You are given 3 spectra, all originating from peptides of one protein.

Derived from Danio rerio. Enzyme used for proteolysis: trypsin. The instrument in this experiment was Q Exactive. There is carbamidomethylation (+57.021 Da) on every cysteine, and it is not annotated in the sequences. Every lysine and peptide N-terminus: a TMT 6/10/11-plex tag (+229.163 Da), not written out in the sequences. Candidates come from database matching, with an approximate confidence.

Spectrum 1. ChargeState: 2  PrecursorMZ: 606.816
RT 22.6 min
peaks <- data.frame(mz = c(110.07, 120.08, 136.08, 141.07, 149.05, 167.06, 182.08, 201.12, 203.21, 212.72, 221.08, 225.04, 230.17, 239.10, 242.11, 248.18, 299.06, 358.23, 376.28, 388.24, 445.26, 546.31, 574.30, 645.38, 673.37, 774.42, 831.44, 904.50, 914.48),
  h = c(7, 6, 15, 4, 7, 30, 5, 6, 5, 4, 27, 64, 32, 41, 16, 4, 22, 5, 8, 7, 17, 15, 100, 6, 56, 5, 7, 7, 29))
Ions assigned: y1 +Y (182.08) | b2 +GT (388.24) | b3 +G (445.26) | b4 +E (574.30) | b5 +V (673.37) | b6 +T (774.42) | b7 +G (831.44) | b8-H2O (914.48) | a4 (546.31) | a5 (645.38) | VT internal (201.12) | Imm-Y (136.08) | intact tag (230.17)
Leading candidate: GTGEVTGTVY (very strong, 99%)

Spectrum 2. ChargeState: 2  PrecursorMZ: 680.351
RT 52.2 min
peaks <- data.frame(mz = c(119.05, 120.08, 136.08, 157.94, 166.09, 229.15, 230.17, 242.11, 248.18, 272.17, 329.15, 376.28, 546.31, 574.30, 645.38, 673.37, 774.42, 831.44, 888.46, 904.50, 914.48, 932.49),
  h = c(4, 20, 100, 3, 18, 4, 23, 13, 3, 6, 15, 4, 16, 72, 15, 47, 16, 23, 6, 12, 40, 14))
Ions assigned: y1 +F (166.09) | y2 +Y (329.15) | b4 (574.30) | b5 +V (673.37) | b6 +T (774.42) | b7 +G (831.44) | b8 +T (932.49) | b8-H2O (914.48) | a4 (546.31) | a5 (645.38) | a8 (904.50) | Imm-F (120.08) | Imm-Y (136.08) | intact tag (230.17)
Leading candidate: GTGEVTGTVYF (very strong, 99%)

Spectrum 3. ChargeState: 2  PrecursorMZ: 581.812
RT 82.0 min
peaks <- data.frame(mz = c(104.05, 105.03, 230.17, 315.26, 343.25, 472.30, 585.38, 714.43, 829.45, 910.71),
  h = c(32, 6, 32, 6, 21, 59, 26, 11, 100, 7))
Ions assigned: b1 +I (343.25) | b2 +E (472.30) | b3 +I (585.38) | b4 +E (714.43) | b5 +D (829.45) | a1 (315.26) | Imm-M (104.05) | intact tag (230.17)
Leading candidate: IEIEDAML (very strong, 98%)

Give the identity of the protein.
Superoxide dismutase [Cu-Zn] (sod1, O73872).

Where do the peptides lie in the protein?
GTGEVTGTVY (11-20), GTGEVTGTVYF (11-21), IEIEDAML (98-105).

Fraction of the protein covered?
The peptides cover 19 of the 154 residues, i.e. 12%.